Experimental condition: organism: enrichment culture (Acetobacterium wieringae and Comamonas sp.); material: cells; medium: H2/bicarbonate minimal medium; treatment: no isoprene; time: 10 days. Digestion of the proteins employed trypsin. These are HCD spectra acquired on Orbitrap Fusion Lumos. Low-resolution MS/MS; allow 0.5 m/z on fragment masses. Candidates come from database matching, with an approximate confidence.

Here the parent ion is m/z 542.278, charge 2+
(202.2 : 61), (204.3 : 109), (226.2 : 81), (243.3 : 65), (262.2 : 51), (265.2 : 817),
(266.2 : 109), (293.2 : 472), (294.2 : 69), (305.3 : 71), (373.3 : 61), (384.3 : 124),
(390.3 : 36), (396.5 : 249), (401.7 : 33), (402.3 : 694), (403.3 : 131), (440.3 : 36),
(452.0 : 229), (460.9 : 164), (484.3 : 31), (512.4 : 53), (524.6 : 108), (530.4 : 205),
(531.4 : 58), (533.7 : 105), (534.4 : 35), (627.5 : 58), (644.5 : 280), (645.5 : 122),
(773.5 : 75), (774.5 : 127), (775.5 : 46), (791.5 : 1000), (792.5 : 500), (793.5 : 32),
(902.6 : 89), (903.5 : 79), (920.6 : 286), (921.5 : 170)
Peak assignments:
| m/z | ion |
|---|---|
| 791.5 | y6 |
| 265.2 | a2 |
| 402.3 | y3 |
| 792.5 | y6 isotope |
| 293.2 | b2 |
| 920.6 | y7 |
| 644.5 | y5 |
| 396.5 | y6^2 |
| 452.0 | y7-H2O^2 |
| 921.5 | y7 isotope |
| 460.9 | y7^2 |
| 403.3 | y3 isotope |
| 774.5 | y6-NH3 |
| 384.3 | y3-H2O |
| 645.5 | y5 isotope |
| 902.6 | y7-H2O |
| 773.5 | y6-H2O |
| 627.5 | y5-NH3 |
| 775.5 | y6-NH3 isotope |
| 440.3 | b3 |
Sequence: YEFLENLR [98%]
Chemical formula: C50H74N12O15; Theoretical neutral mass: 1082.5397 Da; Backbone bonds with an ion: 4 of 7